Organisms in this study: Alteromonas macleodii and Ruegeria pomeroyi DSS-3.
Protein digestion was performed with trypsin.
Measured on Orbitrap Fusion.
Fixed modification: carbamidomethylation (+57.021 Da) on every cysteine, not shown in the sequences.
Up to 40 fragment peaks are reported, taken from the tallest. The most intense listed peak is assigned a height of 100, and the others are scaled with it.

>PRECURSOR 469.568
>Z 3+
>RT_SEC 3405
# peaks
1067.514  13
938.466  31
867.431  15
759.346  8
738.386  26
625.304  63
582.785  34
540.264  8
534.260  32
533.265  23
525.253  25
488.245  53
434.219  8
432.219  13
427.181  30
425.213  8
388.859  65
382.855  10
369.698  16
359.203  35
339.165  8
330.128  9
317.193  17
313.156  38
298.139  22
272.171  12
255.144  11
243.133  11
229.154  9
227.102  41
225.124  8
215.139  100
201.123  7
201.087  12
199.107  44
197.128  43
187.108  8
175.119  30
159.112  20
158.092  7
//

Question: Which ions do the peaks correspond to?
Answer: y1 175.119; y2 272.171; y3 359.203; y4 488.245; y5 625.304; y5(2+) 313.156; y6 738.386; y6(2+) 369.698; y7 867.431; y7(2+) 434.219; y8 938.466; y9 1067.514; y9(2+) 534.260; y10(2+) 582.785; y10(3+) 388.859; b2 243.133; b5 540.264; y1-NH3 158.092; y2-NH3 255.144; y7-H2O(2+) 425.213; y9-H2O(2+) 525.253; b2-H2O 225.124; a2 215.139; PE-CO internal 199.107; EA internal 201.087; PE internal 227.102; PEA internal 298.139; EAE internal 330.128; PEAE internal 427.181

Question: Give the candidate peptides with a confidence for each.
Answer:
1. ELPEAEIHESPR (0.99)